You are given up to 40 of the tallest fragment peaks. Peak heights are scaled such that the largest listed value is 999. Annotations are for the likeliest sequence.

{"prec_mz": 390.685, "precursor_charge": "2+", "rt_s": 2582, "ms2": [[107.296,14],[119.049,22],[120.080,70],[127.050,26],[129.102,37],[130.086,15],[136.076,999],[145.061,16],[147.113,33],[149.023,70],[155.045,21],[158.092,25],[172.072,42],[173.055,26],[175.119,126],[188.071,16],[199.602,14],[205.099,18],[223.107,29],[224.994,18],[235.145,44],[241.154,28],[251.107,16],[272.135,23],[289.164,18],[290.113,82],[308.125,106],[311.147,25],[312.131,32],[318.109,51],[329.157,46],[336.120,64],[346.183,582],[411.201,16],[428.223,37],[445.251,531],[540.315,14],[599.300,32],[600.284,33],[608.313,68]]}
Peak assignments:
  136.076 Y immonium
  145.061 a2
  155.045 b2-H2O
  158.092 y1-NH3
  172.072 internal GN
  173.055 b2
  175.119 y1
  272.135 y2-NH3
  289.164 y2
  308.125 a3
  318.109 b3-H2O
  329.157 y3-NH3
  336.120 b3
  346.183 y3
  428.223 y4-NH3
  445.251 y4
  608.313 y5
Leading candidate: DGYVGNR, low, 60%; or DYGVGNR, very low, 15%
The peaks leave doubt about the order of one residue pair.
Observed mass: 779.355 Da

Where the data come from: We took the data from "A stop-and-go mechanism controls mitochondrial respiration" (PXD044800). The material is from Saccharomyces cerevisiae. Mitochondria solubilised in digitonin for blue-native PAGE slices, or in Laemmli buffer for SDS-PAGE sections; in-gel tryptic digestion; nano-LC C18 reversed phase; Orbitrap Exploris 480, positive mode, data-dependent HCD MS/MS, label-free. The peptides result from digestion with trypsin. The spectra were recorded on Orbitrap Exploris 480.